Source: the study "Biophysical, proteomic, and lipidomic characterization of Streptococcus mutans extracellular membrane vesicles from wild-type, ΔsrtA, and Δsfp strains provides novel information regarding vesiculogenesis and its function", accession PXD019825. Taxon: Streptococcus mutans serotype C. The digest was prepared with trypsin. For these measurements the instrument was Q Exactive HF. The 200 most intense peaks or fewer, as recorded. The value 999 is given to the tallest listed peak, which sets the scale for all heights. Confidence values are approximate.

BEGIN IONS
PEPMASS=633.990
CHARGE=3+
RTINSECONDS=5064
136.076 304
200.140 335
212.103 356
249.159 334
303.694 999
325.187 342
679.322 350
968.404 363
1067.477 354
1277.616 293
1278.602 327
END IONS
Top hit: NLAPNIPIVSSDNFEGGR (about even)
Assigned peaks:
y6: 679.322
y9: 968.404
y10: 1067.477
y12: 1277.616
a2: 200.140
int(PNI): 325.187